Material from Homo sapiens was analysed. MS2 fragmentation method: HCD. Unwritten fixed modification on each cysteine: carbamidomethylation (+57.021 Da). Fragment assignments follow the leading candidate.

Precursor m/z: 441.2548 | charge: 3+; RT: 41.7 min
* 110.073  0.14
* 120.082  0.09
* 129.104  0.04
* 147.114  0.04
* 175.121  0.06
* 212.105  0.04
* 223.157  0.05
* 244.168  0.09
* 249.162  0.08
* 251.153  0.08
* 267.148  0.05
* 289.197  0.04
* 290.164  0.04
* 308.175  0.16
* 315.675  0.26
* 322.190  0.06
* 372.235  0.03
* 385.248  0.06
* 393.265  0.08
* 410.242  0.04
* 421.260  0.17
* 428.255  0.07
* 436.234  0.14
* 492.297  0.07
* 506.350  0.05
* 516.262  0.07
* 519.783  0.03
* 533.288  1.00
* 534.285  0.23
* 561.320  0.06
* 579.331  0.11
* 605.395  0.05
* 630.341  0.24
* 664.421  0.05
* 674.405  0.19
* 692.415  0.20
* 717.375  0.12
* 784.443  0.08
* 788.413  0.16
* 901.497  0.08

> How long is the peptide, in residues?
12 residues long.

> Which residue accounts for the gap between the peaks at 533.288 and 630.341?
Subtraction gives 97.053, which matches the residue mass of proline (P) (97.053).

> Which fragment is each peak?
175.121 (y1 +R), 322.190 (y2 +F), 436.234 (y3 +N), 533.288 (y4 +P), 267.148 (y4^2), 630.341 (y5 +P), 315.675 (y5^2), 717.375 (y6 +S), 788.413 (y7 +A), 901.497 (y8 +I), 519.783 (y9^2 +H), 421.260 (b4), 692.415 (b7 +IAS), 516.262 (y4-NH3), 674.405 (b7-H2O), 393.265 (a4), 664.421 (a7), 212.105 (int PN), 223.157 (int LH-CO), 251.153 (int LH), 308.175 (int GLH), 110.073 (imm H), 120.082 (imm F)

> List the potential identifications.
{"LGLHIASPPNFR": "very strong"}

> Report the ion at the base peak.
At m/z 533.288 the ion is y4, which denotes the last 4 residues (PNFR), charge 1+.

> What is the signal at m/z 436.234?
It is y3 at m/z 436.234: the last 3 residues (NFR), charge 1+.

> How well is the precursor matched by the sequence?
From the calculated m/z, 441.2507, an error of +9.3 ppm follows.

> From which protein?
C-Jun-amino-terminal kinase-interacting protein 1 (MAPK8IP1, Q9UQF2), residues 23 to 34.